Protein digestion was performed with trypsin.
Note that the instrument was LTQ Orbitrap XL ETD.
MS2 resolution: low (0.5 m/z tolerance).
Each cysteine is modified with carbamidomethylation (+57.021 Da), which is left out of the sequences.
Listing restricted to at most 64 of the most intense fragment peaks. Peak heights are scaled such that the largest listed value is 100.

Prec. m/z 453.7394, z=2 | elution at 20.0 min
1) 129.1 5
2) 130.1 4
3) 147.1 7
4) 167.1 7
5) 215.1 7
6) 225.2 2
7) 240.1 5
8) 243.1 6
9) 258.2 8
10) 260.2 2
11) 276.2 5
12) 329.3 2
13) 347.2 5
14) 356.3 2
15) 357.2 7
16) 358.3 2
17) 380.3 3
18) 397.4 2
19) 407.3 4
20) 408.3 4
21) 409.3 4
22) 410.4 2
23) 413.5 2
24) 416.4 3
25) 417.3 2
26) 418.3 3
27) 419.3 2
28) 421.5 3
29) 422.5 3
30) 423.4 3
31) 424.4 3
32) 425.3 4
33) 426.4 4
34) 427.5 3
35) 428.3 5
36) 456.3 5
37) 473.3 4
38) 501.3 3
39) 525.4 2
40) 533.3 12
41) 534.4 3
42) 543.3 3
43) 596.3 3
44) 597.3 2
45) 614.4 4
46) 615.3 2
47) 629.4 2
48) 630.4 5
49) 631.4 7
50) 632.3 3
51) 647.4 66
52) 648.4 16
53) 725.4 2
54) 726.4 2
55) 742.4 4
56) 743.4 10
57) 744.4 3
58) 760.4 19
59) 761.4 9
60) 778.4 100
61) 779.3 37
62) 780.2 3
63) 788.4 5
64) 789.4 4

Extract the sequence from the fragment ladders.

Converting the precursor at m/z 453.7394 (2+) to neutral mass gives 905.464 Da.

y series, reading in from the C-terminus, initial value water plus a proton (19.018):
y1 147.1: +128.1 = K/Q
y2 276.2: +129.1 = E
y3 347.2: +71.0 = A
y? 533.3: +186.1 = tentatively W, or A + D, or E + G, or S + V, order unknown
y? 647.4: +114.1 = N
y? 778.4: +131.0 = M
Delta (MH+ - last y): 128.1 = K/Q

Reading from the N-terminal end, the b series starts at a proton (1.007):
b2 260.2: +259.2 = tentatively C(+57.02) + V, or K/Q + M, order unknown
b4 473.3: +213.1 = tentatively G + R, or N + V, order unknown
b6 631.4: +158.1 = tentatively A + S, or G + T, order unknown
b7 760.4: +129.0 = E
MH+ - H2O - last b ion: 128.1 = K/Q

Between the cleavages of b 473.3 and y 533.3, by the precursor mass: 99.1 = V
Between the cleavages of b 473.3 and y 347.2, by the precursor mass: 87.0 = S

The matched peptide is KMNVSAEK, calculated mass 905.464 Da. Telling K from Q takes more than these masses.

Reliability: firm
Assigned peaks: {"y1": 147.1, "y2": 276.2, "y3": 347.2, "y5": 533.3, "y6": 647.4, "y7": 778.4, "b2": 260.2, "b4": 473.3, "b6": 631.4, "b7": 760.4, "y3-H2O": 329.3, "y6-H2O": 629.4, "y6-NH3": 630.4, "b2-NH3": 243.1, "b3-H2O": 356.3, "b3-NH3": 357.2, "b4-NH3": 456.3, "b5-NH3": 543.3, "b6-NH3": 614.4, "b7-H2O": 742.4, "b7-NH3": 743.4, "y5 isotope": 534.4, "b6 isotope": 632.3, "y6 isotope": 648.4, "b7-NH3 isotope": 744.4, "y7 isotope": 779.3}